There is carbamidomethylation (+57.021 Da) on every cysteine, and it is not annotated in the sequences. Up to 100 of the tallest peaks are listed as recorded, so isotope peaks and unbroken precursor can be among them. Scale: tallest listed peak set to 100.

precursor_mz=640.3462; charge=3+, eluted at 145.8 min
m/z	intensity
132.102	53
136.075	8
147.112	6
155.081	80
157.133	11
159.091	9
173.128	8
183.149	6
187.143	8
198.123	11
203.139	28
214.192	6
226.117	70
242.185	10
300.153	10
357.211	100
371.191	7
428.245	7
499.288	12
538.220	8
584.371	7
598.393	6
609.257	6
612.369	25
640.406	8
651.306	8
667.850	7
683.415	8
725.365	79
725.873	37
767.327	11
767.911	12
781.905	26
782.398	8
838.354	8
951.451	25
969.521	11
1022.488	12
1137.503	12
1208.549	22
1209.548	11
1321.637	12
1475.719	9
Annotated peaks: 132.102 y1 +L; 203.139 y2 +A; 357.211 y4 +PG; 242.185 b2 +KI; 428.245 b4 +AD; 499.288 b5 +A; 612.369 b6 +L; 683.415 b7 +A; 969.521 b11; 667.850 b14(2+) +HLD; 725.365 b15(2+) +D; 781.905 b16(2+) +L; 214.192 a2; 584.371 a6; 155.081 int PG; 226.117 int PGA; 300.153 int IAD; 371.191 int IADA; 725.873 b15(2+) iso1
Suggested sequence: KIADALASAAGHLDDLPGAL
Certainty: 0.99
Also possible: none
PTMs: none
Precursor error: +0.4 ppm
Intensity explained: 71%
Bond coverage: 11 of 19
Neutral mass: 1918.017 Da

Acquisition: The digesting enzyme was trypsin. Instrument used: Q Exactive Plus.